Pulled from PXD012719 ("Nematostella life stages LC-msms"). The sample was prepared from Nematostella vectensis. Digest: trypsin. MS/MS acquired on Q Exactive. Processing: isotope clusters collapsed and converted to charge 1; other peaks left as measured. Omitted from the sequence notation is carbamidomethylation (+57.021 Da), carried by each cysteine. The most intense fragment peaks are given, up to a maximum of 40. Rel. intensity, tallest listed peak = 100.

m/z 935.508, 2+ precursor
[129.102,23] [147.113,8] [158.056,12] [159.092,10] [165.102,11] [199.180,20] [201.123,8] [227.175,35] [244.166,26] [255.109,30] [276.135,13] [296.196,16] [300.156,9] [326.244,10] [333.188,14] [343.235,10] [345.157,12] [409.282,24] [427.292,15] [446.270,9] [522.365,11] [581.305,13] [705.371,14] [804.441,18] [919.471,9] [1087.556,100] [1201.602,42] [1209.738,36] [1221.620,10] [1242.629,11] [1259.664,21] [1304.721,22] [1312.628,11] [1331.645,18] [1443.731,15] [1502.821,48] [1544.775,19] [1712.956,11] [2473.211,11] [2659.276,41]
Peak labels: 333.188 y3 | 446.270 y4 | 705.371 y6 | 804.441 y7 | 919.471 y8 | 1087.556 y10 | 1201.602 y11 | 1443.731 y13 | 1544.775 y14 | 227.175 b2 | 326.244 b3 | 427.292 b4 | 1312.628 y12-H2O | 409.282 b4-H2O | 522.365 b5-H2O | 199.180 a2 | 201.123 internal VT
Leading candidate: IIVTIENPADVCVISAR - very high
Modifications: only the fixed ones; Molecular formula: C81H140N22O26S; Intensity explained: 47%; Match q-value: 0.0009; Protein: Small ribosomal subunit protein uS2 (v1g198553, A7RKS5); Position in protein: 64-80; Taxon: Nematostella vectensis; Measured neutral mass: 1869.001 Da; Residues the ladder does not order: I5-E6, P8-A9, C12-V13, S15-R17